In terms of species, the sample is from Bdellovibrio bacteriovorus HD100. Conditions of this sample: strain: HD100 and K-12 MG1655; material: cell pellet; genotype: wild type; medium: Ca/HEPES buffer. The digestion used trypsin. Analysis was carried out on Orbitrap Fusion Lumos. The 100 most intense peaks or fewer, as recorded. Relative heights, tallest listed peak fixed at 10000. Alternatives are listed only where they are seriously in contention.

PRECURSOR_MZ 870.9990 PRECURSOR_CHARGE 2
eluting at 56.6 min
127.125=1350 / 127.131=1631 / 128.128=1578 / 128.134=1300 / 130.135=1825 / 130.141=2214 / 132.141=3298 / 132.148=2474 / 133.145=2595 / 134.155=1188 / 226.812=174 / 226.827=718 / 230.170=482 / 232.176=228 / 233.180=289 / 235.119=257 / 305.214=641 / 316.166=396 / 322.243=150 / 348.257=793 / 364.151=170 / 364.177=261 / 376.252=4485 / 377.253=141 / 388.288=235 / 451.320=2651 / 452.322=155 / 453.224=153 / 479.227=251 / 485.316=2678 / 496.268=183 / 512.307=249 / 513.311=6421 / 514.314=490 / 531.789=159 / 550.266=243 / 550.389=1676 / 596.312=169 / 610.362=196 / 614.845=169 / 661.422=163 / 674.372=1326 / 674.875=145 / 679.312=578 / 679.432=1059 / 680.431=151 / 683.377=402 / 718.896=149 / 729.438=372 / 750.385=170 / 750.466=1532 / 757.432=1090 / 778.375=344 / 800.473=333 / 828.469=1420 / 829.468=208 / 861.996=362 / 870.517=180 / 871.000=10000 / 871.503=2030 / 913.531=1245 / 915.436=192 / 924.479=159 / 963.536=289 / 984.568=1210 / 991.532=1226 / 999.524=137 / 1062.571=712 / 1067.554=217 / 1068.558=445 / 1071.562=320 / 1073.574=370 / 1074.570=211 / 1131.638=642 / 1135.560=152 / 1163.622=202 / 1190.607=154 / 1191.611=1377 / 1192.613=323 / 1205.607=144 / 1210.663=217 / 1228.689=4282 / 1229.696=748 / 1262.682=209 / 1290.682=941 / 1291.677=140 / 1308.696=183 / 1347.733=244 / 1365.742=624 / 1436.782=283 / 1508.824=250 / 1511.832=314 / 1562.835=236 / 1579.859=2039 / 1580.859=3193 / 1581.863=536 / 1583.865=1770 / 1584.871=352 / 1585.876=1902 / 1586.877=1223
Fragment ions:
451.320  y1
550.389  y2
679.432  y3
750.466  y4
913.531  y5
984.568  y6
1131.638  y7
1228.689  y8
614.845  y8^2
1365.742  y9
683.377  y9^2
376.252  b1
513.311  b2
610.362  b3
757.432  b4
828.469  b5
991.532  b6
496.268  b6^2
1062.571  b7
531.789  b7^2
1191.611  b8
596.312  b8^2
1290.682  b9
661.422  y3-H2O
1347.733  y9-H2O
674.372  y9-H2O^2
348.257  a1
485.316  a2
729.438  a4
800.473  a5
963.536  a6
1163.622  a8
1262.682  a9
861.996  precursor-H2O^2
871.000  precursor^2
235.119  int HP
316.166  int PFA
364.151  int YAE
453.224  int HPFA
479.227  int PFAY
550.266  int PFAYA
679.312  int PFAYAE
305.214  intact tag
127.125  reporter
127.131  reporter
128.128  reporter
128.134  reporter
130.135  reporter
130.141  reporter
132.141  reporter
132.148  reporter
133.145  reporter
134.155  reporter
377.253  b1 iso1
452.322  y1 iso1
514.314  b2 iso1
674.875  y9-H2O^2 iso1
680.431  y3 iso1
829.468  b5 iso1
871.503  precursor^2 iso1
1192.613  b8 iso1
1229.696  y8 iso1
1291.677  b9 iso1
Sequence: (tmtpro)-AHPFAYAEVK(tmtpro)
Confidence in the match: 99%
Calculated mass: 1739.9856 Da | Share of listed intensity explained: 81% | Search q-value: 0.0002 | Protein match: Acyl-coenzyme A dehydrogenase (Bd2174, Q6ML47) | Organism: Bdellovibrio bacteriovorus